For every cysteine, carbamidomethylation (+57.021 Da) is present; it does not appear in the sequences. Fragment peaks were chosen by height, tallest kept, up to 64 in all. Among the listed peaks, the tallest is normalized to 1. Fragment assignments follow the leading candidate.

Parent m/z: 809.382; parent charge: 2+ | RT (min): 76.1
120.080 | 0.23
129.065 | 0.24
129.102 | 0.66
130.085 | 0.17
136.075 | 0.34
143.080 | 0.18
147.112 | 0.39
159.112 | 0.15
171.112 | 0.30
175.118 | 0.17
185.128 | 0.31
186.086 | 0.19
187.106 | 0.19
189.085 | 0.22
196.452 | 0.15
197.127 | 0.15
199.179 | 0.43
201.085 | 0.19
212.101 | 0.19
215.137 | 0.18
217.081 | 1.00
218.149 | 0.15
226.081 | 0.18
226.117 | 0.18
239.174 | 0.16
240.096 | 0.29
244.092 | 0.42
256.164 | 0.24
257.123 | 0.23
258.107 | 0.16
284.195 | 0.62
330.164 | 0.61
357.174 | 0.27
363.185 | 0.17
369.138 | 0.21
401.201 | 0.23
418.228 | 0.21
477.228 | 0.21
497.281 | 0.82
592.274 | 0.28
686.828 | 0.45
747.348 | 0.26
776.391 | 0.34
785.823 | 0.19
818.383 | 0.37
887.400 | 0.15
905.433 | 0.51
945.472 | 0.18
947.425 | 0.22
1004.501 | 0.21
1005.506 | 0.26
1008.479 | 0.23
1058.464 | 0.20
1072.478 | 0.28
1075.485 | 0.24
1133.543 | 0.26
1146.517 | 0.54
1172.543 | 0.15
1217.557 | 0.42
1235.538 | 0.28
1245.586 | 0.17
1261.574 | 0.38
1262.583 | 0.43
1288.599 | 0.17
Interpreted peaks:
| m/z | ion |
|---|---|
| 129.10 | y1-H2O |
| 130.09 | y1-NH3 |
| 147.11 | y1 |
| 189.09 | a2 |
| 217.08 | b2 |
| 218.15 | y2 |
| 256.16 | int. LAA |
| 330.16 | b3 |
| 401.20 | b4 |
| 418.23 | y4 |
| 747.35 | y7 |
| 818.38 | y8 |
| 947.43 | y9 |
| 1058.46 | y10-NH3 |
| 1075.49 | y10 |
| 1146.52 | y11 |
| 1217.56 | y12 |
| 1288.60 | y13 |
Best candidate: SELAAAQEAAEEAEAK (prob. 0.99)
PTMs: none
Monoisotopic mass: 1616.7530 Da
Matched intensity: 34%
Bonds covered: 11 of 15
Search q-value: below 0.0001
Protein match: A-kinase anchoring protein 9 (AKAP9, A0A671VW75)
Position in protein: 405-420
Observed mass: 1616.749 Da
Residues whose order the peaks leave open: S1-E2, A10-E12, A13-E14

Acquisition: Species sampled: Sparus aurata. Sample conditions: material: skin mucus; treatment: repeated net-handling. Peptides were generated by digestion with trypsin. Instrument | Q Exactive.